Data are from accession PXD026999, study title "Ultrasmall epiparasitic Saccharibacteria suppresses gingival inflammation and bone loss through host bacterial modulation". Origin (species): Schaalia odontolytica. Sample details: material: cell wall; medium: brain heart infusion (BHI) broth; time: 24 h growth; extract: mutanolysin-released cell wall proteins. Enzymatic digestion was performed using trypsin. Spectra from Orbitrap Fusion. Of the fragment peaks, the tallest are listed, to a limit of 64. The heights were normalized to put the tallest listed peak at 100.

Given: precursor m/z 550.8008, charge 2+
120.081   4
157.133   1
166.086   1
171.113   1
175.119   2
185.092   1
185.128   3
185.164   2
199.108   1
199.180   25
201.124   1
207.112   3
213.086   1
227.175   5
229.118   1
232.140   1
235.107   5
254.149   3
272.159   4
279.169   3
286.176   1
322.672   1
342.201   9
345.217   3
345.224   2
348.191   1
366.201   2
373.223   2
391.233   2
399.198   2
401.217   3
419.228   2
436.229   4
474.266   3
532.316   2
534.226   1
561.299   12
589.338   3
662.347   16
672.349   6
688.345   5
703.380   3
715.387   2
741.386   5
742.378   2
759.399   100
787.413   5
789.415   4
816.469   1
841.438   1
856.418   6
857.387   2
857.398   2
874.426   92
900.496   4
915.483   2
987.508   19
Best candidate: ILDPTSELGR
How sure: 99%
Elemental formula: C47H81N13O17; Precursor mass error: -0.3 ppm; Backbone bonds with an ion: 9 of 9; Residues the ladder does not order: none
Labelled peaks:
120.081   4 (none)
157.133   1 (none)
166.086   1 (none)
171.113   1 (LG internal)
175.119   2 (y1)
185.092   1 (DP-CO internal)
185.128   3 (none)
185.164   2 (none)
199.108   1 (PT internal)
199.180   25 (a2)
201.124   1 (LD-CO internal)
207.112   3 (none)
213.086   1 (DP internal)
227.175   5 (b2)
229.118   1 (LD internal)
232.140   1 (y2)
235.107   5 (none)
254.149   3 (none)
272.159   4 (none)
279.169   3 (none)
286.176   1 (none)
322.672   1 (y6-H2O++)
342.201   9 (b3)
345.217   3 (none)
345.224   2 (y3)
348.191   1 (none)
366.201   2 (none)
373.223   2 (none)
391.233   2 (none)
399.198   2 (none)
401.217   3 (none)
419.228   2 (none)
436.229   4 (none)
474.266   3 (y4)
532.316   2 (none)
534.226   1 (none)
561.299   12 (y5)
589.338   3 (none)
662.347   16 (y6)
672.349   6 (none)
688.345   5 (none)
703.380   3 (none)
715.387   2 (none)
741.386   5 (y7-H2O)
742.378   2 (y7-NH3)
759.399   100 (y7)
787.413   5 (none)
789.415   4 (none)
816.469   1 (none)
841.438   1 (none)
856.418   6 (y8-H2O)
857.387   2 (none)
857.398   2 (y8-NH3)
874.426   92 (y8)
900.496   4 (none)
915.483   2 (none)
987.508   19 (y9)